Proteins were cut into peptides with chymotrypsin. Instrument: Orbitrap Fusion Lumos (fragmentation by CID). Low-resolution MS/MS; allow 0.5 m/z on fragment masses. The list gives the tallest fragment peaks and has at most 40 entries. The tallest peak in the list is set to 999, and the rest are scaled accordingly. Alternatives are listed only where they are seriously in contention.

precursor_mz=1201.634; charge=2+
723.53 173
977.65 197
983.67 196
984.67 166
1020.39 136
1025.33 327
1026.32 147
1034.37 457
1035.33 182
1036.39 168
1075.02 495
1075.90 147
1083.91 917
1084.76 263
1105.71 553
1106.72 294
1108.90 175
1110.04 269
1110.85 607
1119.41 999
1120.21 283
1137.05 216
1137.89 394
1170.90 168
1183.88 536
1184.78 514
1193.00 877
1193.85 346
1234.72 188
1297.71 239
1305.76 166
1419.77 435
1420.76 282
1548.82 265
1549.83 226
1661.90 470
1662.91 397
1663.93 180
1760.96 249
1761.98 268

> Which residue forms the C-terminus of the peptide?
Phenylalanine [F].

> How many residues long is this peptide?
23 residues.

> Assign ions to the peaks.
- y9, 977.65
- y11, 1105.71
- y12, 1234.72
- y13, 1305.76
- y14, 1419.77
- y15, 1548.82
- y16, 1661.90
- y17, 1760.96
- y21^2+, 1108.90
- y22^2+, 1137.05
- b9, 983.67
- b12, 1297.71
- b20^2+, 1034.37
- b21^2+, 1083.91
- b22^2+, 1119.41
- b7-H2O, 723.53
- precursor-H2O^2+, 1193.00
- y11 M+1, 1106.72
- y14 M+1, 1420.76
- y15 M+1, 1549.83
- y16 M+1, 1662.91
- y17 M+1, 1761.98

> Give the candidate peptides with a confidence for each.
EGKQAKVLENAEGARTTPSVVAF [confident, 99%]

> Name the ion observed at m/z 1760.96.
The peak at m/z 1760.96 is the ion y17, which here means the last 17 residues (VLENAEGARTTPSVVAF), charge 1+.

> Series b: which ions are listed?
b9, b12, b20, b21 and b22.